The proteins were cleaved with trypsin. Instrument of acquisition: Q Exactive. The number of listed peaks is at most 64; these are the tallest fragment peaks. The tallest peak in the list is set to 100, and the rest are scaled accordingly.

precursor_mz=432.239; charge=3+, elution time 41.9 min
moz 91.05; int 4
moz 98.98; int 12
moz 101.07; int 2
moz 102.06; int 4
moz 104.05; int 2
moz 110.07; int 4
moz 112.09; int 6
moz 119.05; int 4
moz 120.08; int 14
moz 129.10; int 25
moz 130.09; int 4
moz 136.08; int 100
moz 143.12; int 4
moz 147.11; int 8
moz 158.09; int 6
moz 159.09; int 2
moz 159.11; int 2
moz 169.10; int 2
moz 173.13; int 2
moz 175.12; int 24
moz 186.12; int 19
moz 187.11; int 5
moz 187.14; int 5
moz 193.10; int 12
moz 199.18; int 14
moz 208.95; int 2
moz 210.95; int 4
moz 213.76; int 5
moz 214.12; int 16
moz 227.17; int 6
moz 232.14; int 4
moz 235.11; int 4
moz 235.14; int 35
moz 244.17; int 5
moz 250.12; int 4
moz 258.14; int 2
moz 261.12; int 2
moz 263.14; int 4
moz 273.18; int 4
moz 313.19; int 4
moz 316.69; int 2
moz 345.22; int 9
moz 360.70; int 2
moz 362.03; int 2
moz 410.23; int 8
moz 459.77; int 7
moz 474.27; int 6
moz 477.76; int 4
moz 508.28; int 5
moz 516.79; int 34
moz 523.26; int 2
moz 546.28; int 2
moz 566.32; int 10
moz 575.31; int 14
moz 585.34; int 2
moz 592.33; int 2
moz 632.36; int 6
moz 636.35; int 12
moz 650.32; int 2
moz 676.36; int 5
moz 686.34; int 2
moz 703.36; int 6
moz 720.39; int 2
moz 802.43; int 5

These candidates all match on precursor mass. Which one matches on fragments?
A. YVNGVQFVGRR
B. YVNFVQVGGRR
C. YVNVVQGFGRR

Answer: C

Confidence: very strong, 99%
Explained peaks: [(101.07, "imm. Q"), (112.09, "imm. R-NH3"), (120.08, "imm. F"), (136.08, "imm. Y"), (158.09, "y1-NH3"), (175.12, "y1"), (186.12, "internal VN-CO"), (214.12, "internal VN"), (235.14, "a2"), (263.14, "b2"), (313.19, "internal VNV"), (360.70, "y6^2+"), (410.23, "y7^2+"), (459.77, "y8^2+"), (508.28, "y9-NH3^2+"), (516.79, "y9^2+"), (566.32, "y10^2+"), (592.33, "y5"), (703.36, "y6-NH3"), (720.39, "y6"), (802.43, "y7-NH3")]